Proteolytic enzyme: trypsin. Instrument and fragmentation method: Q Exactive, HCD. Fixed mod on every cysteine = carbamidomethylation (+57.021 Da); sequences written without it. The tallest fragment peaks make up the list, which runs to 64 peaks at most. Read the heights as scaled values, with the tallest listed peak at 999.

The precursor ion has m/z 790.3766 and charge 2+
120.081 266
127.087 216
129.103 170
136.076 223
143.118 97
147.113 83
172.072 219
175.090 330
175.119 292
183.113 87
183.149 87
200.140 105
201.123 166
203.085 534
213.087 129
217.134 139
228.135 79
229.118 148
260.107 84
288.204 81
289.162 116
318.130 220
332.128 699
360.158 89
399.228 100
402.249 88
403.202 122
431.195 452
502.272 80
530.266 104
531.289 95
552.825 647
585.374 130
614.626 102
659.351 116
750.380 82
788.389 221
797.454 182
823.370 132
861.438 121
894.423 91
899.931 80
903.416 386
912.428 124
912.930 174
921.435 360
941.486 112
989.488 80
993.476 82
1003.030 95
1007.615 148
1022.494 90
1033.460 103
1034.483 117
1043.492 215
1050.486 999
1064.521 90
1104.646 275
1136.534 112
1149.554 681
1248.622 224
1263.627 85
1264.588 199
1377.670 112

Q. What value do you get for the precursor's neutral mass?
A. In daltons, 1578.739, from (m/z − 1.00728) × 2.

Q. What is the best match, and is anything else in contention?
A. AMEVVFDEQELNR (prob. 0.99)

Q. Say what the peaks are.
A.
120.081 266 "F immonium"
127.087 216 "n/a"
129.103 170 "n/a"
136.076 223 "n/a"
143.118 97 "n/a"
147.113 83 "n/a"
172.072 219 "n/a"
175.090 330 "a2"
175.119 292 "y1"
183.113 87 "n/a"
183.149 87 "n/a"
200.140 105 "internal LN-CO"
201.123 166 "internal EV-CO"
203.085 534 "b2"
213.087 129 "n/a"
217.134 139 "n/a"
228.135 79 "internal LN"
229.118 148 "internal EV"
260.107 84 "n/a"
288.204 81 "n/a"
289.162 116 "y2"
318.130 220 "n/a"
332.128 699 "b3"
360.158 89 "internal MEV"
399.228 100 "n/a"
402.249 88 "y3"
403.202 122 "a4"
431.195 452 "b4"
502.272 80 "a5"
530.266 104 "b5"
531.289 95 "y4"
552.825 647 "n/a"
585.374 130 "n/a"
614.626 102 "n/a"
659.351 116 "y5"
750.380 82 "n/a"
788.389 221 "y6"
797.454 182 "n/a"
823.370 132 "n/a"
861.438 121 "n/a"
894.423 91 "n/a"
899.931 80 "n/a"
903.416 386 "y7"
912.428 124 "n/a"
912.930 174 "n/a"
921.435 360 "n/a"
941.486 112 "n/a"
989.488 80 "n/a"
993.476 82 "n/a"
1003.030 95 "n/a"
1007.615 148 "n/a"
1022.494 90 "n/a"
1033.460 103 "y8-NH3"
1034.483 117 "n/a"
1043.492 215 "n/a"
1050.486 999 "y8"
1064.521 90 "n/a"
1104.646 275 "n/a"
1136.534 112 "n/a"
1149.554 681 "y9"
1248.622 224 "y10"
1263.627 85 "n/a"
1264.588 199 "n/a"
1377.670 112 "y11"

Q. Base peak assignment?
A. m/z 1050.486 is labelled y8, which refers to the last 8 residues (FDEQELNR), charge 1+.